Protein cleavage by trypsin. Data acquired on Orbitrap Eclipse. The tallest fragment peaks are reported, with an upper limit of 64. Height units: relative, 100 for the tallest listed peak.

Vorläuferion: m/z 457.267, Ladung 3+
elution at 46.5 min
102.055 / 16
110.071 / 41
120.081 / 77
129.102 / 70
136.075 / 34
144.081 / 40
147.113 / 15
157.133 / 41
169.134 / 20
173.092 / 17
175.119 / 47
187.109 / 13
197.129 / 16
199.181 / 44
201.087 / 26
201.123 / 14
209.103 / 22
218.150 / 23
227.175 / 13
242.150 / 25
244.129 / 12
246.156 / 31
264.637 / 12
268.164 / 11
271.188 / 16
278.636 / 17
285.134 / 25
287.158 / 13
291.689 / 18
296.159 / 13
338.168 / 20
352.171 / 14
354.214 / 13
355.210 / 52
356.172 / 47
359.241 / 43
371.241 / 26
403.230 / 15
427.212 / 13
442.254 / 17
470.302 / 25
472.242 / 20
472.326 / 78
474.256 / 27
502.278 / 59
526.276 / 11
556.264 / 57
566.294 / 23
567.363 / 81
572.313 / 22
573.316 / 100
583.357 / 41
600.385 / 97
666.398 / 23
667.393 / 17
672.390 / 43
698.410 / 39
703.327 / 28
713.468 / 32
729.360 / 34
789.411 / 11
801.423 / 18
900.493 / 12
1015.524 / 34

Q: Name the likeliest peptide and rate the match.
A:
1. LLKDVEVAFHAK (secure)

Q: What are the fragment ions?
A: [(102.055, "immonium E"), (110.071, "immonium H"), (120.081, "immonium F"), (129.102, "y1-H2O"), (147.113, "y1"), (169.134, "b3-H2O++"), (199.181, "a2"), (201.123, "y2-NH3"), (218.150, "y2"), (227.175, "b2"), (287.158, "y5++"), (355.210, "y3"), (356.172, "internal AFH"), (427.212, "internal AFHA"), (470.302, "b4"), (472.242, "internal KDVE"), (502.278, "y4"), (572.313, "y10++"), (573.316, "y5"), (672.390, "y6"), (698.410, "b6"), (801.423, "y7"), (900.493, "y8"), (1015.524, "y9")]